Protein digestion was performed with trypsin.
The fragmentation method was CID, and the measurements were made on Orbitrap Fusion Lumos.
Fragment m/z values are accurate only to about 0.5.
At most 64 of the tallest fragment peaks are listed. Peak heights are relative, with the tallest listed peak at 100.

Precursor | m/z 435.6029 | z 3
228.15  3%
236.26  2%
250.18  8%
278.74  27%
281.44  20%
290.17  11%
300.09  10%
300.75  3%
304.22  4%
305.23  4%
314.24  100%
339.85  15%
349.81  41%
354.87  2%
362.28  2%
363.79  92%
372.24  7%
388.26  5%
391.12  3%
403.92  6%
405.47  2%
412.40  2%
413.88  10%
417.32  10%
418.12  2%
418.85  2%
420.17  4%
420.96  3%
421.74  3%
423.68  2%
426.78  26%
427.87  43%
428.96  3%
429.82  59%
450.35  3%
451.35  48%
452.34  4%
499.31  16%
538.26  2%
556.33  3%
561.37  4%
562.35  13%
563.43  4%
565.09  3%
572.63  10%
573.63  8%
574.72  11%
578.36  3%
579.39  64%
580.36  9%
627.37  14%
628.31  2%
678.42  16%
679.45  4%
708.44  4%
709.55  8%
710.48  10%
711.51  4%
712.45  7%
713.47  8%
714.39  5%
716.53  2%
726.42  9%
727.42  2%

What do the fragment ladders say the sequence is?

Precursor m/z = 435.6029, charge = 3+, neutral mass = 1303.787 Da.

y-ion series, C-terminus onward, starting at 19.018 (water plus a proton):
y1 451.35: +432.33 = K(+304.21)
y2 579.39: +128.04 = Q
y3 678.42: +99.03 = V
MH+ minus the last y ion: 626.37 = unidentified residues

Here is the b series, read from the N-terminus and starting from a proton (1.007):
b1 362.28: +361.27 = G with the terminal +304.21
b2 499.31: +137.03 = H
b3 556.33: +57.02 = G
b4 627.37: +71.04 = A
b5 726.42: +99.05 = V
Difference between MH+ less water and the last b ion: 560.36 = possibly K(+304.21) + Q

[+304.2071]-GHGAVQK[+304.2071] is the matched peptide, and its calculated mass is 1303.786 Da.

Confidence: highly likely, 95%
Ions assigned: {"250.18": "b2(2+)", "278.74": "b3(2+)", "290.17": "y2(2+)", "314.24": "b4(2+)", "339.85": "y3(2+)", "362.28": "b1", "363.79": "b5(2+)", "427.87": "b6(2+)", "429.82": "prec-18(3+)", "451.35": "y1", "452.34": "y1 isotope", "499.31": "b2", "556.33": "b3", "561.37": "y2-18", "562.35": "y2-17", "563.43": "y2-17 isotope", "579.39": "y2", "580.36": "y2 isotope", "627.37": "b4", "628.31": "b4 isotope", "678.42": "y3", "679.45": "y3 isotope", "708.44": "b5-18", "726.42": "b5", "727.42": "b5 isotope"}